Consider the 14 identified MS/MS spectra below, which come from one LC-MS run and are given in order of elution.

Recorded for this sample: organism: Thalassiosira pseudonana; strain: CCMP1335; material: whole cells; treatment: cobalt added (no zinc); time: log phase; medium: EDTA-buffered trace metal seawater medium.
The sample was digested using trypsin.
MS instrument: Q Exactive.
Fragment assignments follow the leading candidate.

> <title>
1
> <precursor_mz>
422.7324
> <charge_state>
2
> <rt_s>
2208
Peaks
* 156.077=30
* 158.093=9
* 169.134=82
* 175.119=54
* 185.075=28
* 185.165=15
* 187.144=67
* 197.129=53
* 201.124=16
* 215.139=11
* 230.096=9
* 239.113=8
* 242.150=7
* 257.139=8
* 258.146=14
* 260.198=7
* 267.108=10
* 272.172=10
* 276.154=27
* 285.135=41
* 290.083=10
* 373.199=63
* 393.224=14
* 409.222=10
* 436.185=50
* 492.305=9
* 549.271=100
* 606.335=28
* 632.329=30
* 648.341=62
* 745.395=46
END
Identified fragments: 276.15 is y2 +EK, 436.19 is y3 +C[Carbamidomethyl], 549.27 is y4 +I, 648.34 is y5 +V, 745.40 is y6 +P, 373.20 is y6++, 197.13 is b2 +VP, 258.15 is y2-H2O, 169.13 is a2, 290.08 is internal C[Carbamidomethyl]E
Putative IDs:
1. VPVIC[Carbamidomethyl]EK, secure, 99%
Mods: carbamidomethylation on C5 | Calculated monoisotopic mass: 843.4524 Da

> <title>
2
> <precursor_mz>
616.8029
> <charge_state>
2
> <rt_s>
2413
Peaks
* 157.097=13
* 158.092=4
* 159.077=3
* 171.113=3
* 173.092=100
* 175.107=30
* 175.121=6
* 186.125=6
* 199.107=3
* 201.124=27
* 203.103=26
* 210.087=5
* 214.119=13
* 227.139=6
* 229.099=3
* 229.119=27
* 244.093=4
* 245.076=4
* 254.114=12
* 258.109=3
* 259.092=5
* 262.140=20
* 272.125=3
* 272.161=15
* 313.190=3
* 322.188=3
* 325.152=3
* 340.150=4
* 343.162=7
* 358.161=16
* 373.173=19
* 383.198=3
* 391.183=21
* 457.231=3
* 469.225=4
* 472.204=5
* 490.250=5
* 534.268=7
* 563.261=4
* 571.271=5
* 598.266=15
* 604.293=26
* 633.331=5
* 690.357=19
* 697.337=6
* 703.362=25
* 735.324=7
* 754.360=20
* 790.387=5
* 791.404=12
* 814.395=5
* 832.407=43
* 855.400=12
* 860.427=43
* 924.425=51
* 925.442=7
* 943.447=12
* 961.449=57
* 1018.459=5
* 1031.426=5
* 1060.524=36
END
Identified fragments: 262.14 is y2 +DK, 391.18 is y3 +E, 490.25 is y4 +V, 604.29 is y5 +N, 703.36 is y6 +V, 832.41 is y7 +E, 961.45 is y8 +E, 1060.52 is y9 +V, 173.09 is b2 +TA, 272.16 is b3 +V, 373.17 is y3-H2O, 814.40 is y7-H2O, 171.11 is internal AV, 186.13 is internal VN-CO, 201.12 is internal VE-CO, 214.12 is internal VN, 229.12 is internal VE, 245.08 is internal ED, 259.09 is internal EE, 313.19 is internal VNV, 325.15 is internal EVN-H2O, 340.15 is internal VEE-H2O, 343.16 is internal EVN, 358.16 is internal VEE, 457.23 is internal VEEV, 472.20 is internal EEVN
Putative IDs:
1. TAVEEVNVEDK, secure, 99%
Mods: none | Calculated monoisotopic mass: 1231.5932 Da

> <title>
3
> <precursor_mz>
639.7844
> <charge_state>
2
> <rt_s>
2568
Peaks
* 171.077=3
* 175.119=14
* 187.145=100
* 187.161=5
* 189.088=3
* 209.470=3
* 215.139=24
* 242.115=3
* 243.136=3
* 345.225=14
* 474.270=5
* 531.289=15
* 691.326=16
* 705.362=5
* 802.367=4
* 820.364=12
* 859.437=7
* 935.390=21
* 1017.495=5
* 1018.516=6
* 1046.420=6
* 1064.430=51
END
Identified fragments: 175.12 is y1 +R, 345.23 is y3 +GL, 474.27 is y4 +E, 531.29 is y5 +G, 691.33 is y6 +C[Carbamidomethyl], 820.36 is y7 +E, 935.39 is y8 +D, 1064.43 is y9 +E, 215.14 is b2 +TL, 1046.42 is y9-H2O, 187.15 is a2, 243.14 is internal LE
Putative IDs:
1. TLEDEC[Carbamidomethyl]GEGLR, secure, 99%
Mods: carbamidomethylation on C6 | Calculated monoisotopic mass: 1277.5558 Da

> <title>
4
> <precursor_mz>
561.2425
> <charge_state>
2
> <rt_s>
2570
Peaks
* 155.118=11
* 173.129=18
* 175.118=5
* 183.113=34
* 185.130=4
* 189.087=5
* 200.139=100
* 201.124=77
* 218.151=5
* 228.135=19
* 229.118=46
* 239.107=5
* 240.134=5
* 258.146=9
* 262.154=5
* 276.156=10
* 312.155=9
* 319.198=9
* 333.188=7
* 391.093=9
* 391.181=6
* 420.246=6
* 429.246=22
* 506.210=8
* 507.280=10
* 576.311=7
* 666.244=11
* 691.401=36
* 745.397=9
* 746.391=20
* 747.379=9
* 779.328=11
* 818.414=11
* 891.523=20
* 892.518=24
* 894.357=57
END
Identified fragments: 276.16 is y2 +EK, 391.18 is y3 +D, 506.21 is y4 +D, 666.24 is y5 +C[Carbamidomethyl], 779.33 is y6 +L, 894.36 is y7 +D, 228.14 is b2 +NI, 258.15 is y2-H2O, 200.14 is a2, 391.09 is internal C[Carbamidomethyl]DD
Putative IDs:
1. NIDLC[Carbamidomethyl]DDEK, probable, 90%
2. NLDLC[Carbamidomethyl]DDEK, outside chance, 5%
Mods: carbamidomethylation on C5 | Calculated monoisotopic mass: 1120.4707 Da
Probable co-eluting peptide: VETVALSTTAK [z=2] - 218.15 is y2, 229.12 is b2, 319.20 is y3, 420.25 is y4, 507.28 is y5, 691.40 is y7

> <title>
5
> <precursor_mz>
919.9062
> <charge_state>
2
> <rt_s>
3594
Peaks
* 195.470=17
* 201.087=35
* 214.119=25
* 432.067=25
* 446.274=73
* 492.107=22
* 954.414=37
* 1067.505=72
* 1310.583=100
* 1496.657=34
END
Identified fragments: 446.27 is y4, 954.41 is y8, 1067.51 is y9 +I, 1310.58 is y12 +GGE, 1496.66 is y14 +GE, 214.12 is b3 +AAA, 201.09 is internal AE
Putative IDs:
1. AAAEGEGGEIDDYDGITR, probable, 90%
Mods: none | Calculated monoisotopic mass: 1837.7966 Da

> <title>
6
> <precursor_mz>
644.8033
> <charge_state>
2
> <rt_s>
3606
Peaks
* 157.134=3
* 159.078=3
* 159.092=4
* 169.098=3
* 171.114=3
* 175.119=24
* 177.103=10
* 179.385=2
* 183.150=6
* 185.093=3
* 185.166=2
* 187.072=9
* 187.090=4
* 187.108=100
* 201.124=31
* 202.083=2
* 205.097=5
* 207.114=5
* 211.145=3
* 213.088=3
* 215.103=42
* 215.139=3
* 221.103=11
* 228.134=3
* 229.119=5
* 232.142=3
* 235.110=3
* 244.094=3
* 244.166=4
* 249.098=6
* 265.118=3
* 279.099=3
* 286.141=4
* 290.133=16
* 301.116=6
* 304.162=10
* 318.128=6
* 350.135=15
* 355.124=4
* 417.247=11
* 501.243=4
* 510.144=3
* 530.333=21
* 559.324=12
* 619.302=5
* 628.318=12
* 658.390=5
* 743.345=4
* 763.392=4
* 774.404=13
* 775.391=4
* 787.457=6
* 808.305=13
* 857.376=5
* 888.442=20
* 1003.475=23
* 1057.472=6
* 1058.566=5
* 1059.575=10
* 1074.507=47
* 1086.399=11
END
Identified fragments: 175.12 is y1 +R, 304.16 is y2 +E, 417.25 is y3 +L, 530.33 is y4 +L, 774.40 is y6 +ED, 888.44 is y7 +N, 1003.48 is y8 +D, 1074.51 is y9 +A, 215.10 is b2 +DV, 286.14 is b3 +A, 1057.47 is y9-NH3, 187.11 is a2, 159.08 is internal AD-CO, 171.11 is internal VA, 187.07 is internal AD, 201.12 is internal DL-CO, 229.12 is internal DL, 244.09 is internal NE, 301.12 is internal ADN
Putative IDs:
1. DVADNEDLLER, secure, 99%
Mods: none | Calculated monoisotopic mass: 1287.5943 Da

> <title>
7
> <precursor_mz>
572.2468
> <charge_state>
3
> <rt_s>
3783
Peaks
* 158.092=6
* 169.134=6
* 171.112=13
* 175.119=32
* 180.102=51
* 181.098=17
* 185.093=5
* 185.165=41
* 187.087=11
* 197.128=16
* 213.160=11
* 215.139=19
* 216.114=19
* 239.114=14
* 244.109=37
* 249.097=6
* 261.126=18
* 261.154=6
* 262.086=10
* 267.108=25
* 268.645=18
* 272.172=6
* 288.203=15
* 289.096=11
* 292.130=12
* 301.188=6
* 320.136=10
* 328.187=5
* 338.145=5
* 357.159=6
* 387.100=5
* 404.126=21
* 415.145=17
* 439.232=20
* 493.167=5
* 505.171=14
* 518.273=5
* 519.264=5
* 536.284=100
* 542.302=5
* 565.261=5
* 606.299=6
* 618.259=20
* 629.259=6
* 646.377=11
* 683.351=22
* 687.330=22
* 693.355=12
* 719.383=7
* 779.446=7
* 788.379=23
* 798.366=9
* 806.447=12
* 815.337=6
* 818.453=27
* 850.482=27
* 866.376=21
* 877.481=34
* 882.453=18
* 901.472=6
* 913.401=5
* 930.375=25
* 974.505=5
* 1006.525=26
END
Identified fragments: 175.12 is y1 +R, 439.23 is y3 +TY, 536.28 is y4 +P, 268.65 is y4++, 683.35 is y5 +F, 913.40 is y7 +DD, 215.14 is b2 +IT, 618.26 is b5 +C[Carbamidomethyl]QD, 158.09 is y1-NH3, 518.27 is y4-H2O, 197.13 is b2-H2O, 357.16 is b3-H2O, 404.13 is internal C[Carbamidomethyl]QD, 415.15 is internal DPSD, 505.17 is internal TC[Carbamidomethyl]QD
Putative IDs:
1. ITC[Carbamidomethyl]QDPSDDFPTYR, probable, 90%
Mods: carbamidomethylation on C3 | Calculated monoisotopic mass: 1713.7305 Da

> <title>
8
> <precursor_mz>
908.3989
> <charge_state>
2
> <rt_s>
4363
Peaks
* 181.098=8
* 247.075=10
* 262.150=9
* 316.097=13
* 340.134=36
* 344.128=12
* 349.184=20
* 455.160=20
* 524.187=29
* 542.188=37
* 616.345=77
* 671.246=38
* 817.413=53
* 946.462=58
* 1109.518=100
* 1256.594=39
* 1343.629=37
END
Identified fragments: 262.15 is y2 +SR, 349.18 is y3 +S, 616.35 is y6 +PGL, 817.41 is y8 +SN, 946.46 is y9 +E, 1109.52 is y10 +Y, 1256.59 is y11 +F, 1343.63 is y12 +S, 340.13 is b3-H2O, 455.16 is b4-H2O, 542.19 is b5-H2O, 247.08 is internal MD, 344.13 is internal PMD
Putative IDs:
1. EPMDSFYESNPGLSSR, secure, 99%
Mods: none | Calculated monoisotopic mass: 1814.7781 Da

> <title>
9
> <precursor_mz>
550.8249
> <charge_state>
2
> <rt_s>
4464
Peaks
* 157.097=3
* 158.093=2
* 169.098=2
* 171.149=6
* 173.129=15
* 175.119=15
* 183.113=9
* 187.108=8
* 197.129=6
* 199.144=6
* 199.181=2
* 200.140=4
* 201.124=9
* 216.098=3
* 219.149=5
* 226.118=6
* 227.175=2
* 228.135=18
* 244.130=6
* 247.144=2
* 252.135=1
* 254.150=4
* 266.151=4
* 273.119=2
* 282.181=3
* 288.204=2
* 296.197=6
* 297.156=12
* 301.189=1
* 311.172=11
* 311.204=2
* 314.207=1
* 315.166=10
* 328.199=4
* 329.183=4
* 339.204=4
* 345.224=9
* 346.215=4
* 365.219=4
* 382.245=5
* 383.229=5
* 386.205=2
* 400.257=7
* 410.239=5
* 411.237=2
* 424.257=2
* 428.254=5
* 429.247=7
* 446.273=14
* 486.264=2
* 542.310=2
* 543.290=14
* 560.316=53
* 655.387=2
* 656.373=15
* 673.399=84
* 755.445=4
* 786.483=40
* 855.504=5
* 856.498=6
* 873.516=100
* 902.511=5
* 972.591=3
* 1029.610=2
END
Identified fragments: 175.12 is y1 +R, 288.20 is y2 +I, 345.22 is y3 +G, 446.27 is y4 +T, 560.32 is y5 +N, 673.40 is y6 +L, 786.48 is y7 +L, 873.52 is y8 +S, 972.59 is y9 +V, 1029.61 is y10 +G, 228.14 is b3 +AGV, 315.17 is b4 +S, 428.25 is b5 +L, 158.09 is y1-NH3, 328.20 is y3-NH3, 429.25 is y4-NH3, 543.29 is y5-NH3, 656.37 is y6-NH3, 855.50 is y8-H2O, 856.50 is y8-NH3, 297.16 is b4-H2O, 410.24 is b5-H2O, 200.14 is a3, 400.26 is a5, 542.31 is precursor-NH3++, 157.10 is internal GV, 169.10 is internal VS-H2O, 173.13 is internal SL-CO, 183.11 is internal SL-H2O, 187.11 is internal VS, 199.18 is internal LL-CO, 201.12 is internal SL, 216.10 is internal NT, 226.12 is internal GVS-H2O, 227.18 is internal LL, 244.13 is internal GVS, 273.12 is internal NTG, 296.20 is internal SLL-H2O, 311.17 is internal LNT-H2O, 314.21 is internal SLL, 329.18 is internal LNT, 386.21 is internal LNTG
Putative IDs:
1. AGVSLLNTGIR, secure, 99%
Mods: none | Calculated monoisotopic mass: 1099.6350 Da

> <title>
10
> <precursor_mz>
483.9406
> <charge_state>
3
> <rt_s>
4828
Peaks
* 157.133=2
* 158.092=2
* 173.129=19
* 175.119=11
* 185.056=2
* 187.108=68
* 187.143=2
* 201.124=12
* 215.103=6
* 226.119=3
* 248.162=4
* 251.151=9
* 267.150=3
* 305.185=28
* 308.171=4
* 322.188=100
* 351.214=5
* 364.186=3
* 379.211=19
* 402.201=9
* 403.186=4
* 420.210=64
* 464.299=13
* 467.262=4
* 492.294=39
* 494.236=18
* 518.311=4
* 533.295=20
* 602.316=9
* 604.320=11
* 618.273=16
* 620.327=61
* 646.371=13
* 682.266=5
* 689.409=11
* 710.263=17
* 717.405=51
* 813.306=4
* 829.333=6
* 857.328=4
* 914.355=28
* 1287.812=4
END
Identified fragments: 248.16 is y2 +TK, 305.19 is y3 +G, 420.21 is y4 +D, 533.30 is y5 +L, 267.15 is y5++, 620.33 is y6 +S, 379.21 is b4, 492.29 is b5 +L, 646.37 is b7 +PG, 717.41 is b8 +A, 402.20 is y4-H2O, 403.19 is y4-NH3, 602.32 is y6-H2O, 351.21 is a4, 464.30 is a5, 689.41 is a8, 173.13 is internal IS-CO, 201.12 is internal IS, 226.12 is internal PGA, 251.15 is internal IH, 308.17 is internal GIH
Putative IDs:
1. AGIHLPGAISLDGTK, secure, 99%
Mods: none | Calculated monoisotopic mass: 1448.7987 Da

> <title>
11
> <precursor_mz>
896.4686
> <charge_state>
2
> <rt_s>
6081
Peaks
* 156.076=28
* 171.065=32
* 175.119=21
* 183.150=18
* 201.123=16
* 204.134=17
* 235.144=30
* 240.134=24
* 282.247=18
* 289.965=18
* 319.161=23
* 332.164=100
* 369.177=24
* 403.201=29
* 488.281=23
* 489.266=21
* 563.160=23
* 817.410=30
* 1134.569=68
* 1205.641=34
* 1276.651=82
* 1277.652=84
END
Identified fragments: 204.13 is y2 +GK, 319.16 is y3 +D, 489.27 is y5 +AV, 817.41 is y8 +AQE, 1134.57 is y11 +GFL, 1276.65 is y13 +AA, 332.16 is b3 +LAM[Oxidation], 403.20 is internal AM[Oxidation]LA, 1277.65 is y13 isotope
Putative IDs:
1. LAM[Oxidation]LAAAGFLAQEAVDGK, probable, 90%
Mods: oxidation on M3 | Calculated monoisotopic mass: 1790.9237 Da

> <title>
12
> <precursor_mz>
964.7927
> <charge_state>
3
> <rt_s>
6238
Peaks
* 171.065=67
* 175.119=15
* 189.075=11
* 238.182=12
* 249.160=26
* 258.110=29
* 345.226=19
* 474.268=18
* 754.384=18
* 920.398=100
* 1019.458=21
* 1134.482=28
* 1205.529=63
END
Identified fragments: 175.12 is y1 +R, 345.23 is y3 +LG, 474.27 is y4 +E, 920.40 is y8, 1019.46 is y9 +V, 1134.48 is y10 +D, 1205.53 is y11 +A, 754.38 is b7, 249.16 is a2
Putative IDs:
1. LYPSVGHLYPAGTSMLADVSDEDELGR, probable, 90%
Mods: none | Calculated monoisotopic mass: 2891.3647 Da

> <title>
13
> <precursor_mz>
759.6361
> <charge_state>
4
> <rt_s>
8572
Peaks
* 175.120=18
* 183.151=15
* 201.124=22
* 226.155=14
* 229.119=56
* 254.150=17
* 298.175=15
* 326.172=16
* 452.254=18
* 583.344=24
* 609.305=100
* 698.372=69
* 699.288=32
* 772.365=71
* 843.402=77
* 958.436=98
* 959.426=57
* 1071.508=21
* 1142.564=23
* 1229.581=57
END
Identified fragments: 175.12 is y1 +R, 609.31 is y5, 772.37 is y6 +Y, 843.40 is y7 +A, 958.44 is y8 +D, 1071.51 is y9 +L, 1142.56 is y10 +A, 1229.58 is y11 +S, 229.12 is b2 +ID, 326.17 is b3 +P, 698.37 is b7, 201.12 is a2, 298.18 is a3, 254.15 is internal PGV, 583.34 is internal PLSTAI
Putative IDs:
1. IDPLSTAIAPGVNTDDLLSALDAYGETFR, probable, 90%
Mods: none | Calculated monoisotopic mass: 3034.5135 Da

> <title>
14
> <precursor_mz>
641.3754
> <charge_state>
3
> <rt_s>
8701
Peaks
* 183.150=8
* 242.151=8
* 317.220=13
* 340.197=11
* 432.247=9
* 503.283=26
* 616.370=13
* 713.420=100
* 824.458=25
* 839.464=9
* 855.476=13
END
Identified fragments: 317.22 is y3 +GLK, 432.25 is y4 +D, 503.28 is y5 +A, 616.37 is y6 +L, 713.42 is y7 +P, 855.48 is b9, 824.46 is y8-NH3, 242.15 is internal LQ
Putative IDs:
1. GPNVIGFLGLLQPLADGLK, probable, 90%
Mods: none | Calculated monoisotopic mass: 1921.1037 Da